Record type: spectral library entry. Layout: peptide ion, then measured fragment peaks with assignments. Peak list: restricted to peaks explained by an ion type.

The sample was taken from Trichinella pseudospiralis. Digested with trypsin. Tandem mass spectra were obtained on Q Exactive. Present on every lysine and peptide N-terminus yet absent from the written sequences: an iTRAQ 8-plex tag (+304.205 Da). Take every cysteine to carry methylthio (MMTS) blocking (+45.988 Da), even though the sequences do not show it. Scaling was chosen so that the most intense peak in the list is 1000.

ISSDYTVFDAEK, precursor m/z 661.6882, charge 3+
[
102.0552 118 (immonium E)
136.0752 1000 (immonium Y)
201.0853 86 (int. AE)
235.1084 70 (int. FD-CO)
263.1019 217 (int. FD)
305.2095 333 (intact tag)
418.2924 689 (b1)
451.3149 718 (y1)
562.3438 120 (y2-H2O)
580.3596 214 (y2)
651.3907 289 (y3)
707.3803 734 (b4)
766.4208 219 (y4)
870.4465 246 (b5)
913.4897 253 (y5)
953.4824 570 (b6-H2O)
971.4914 238 (b6)
]
Estimated confidence: 99%

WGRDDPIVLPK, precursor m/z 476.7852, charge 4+
[
159.0914 25 (immonium W)
183.1486 66 (int. PI-CO)
211.1439 15 (int. PI)
274.6862 433 (y2++)
305.2083 69 (intact tag)
410.2212 75 (b4++)
444.1828 15 (int. GRDD)
451.3130 348 (y1)
458.7282 148 (b5-H2O++)
467.7343 1000 (b5++)
491.2876 28 (b1)
516.2611 532 (b6++)
548.3652 441 (y2)
572.8025 263 (b7++)
622.3377 73 (b8++)
819.4324 13 (b4)
917.4387 33 (b5-NH3)
934.4628 98 (b5)
1031.5211 29 (b6)
1116.6023 38 (a7)
1144.5994 34 (b7)
]
Estimated confidence: 99%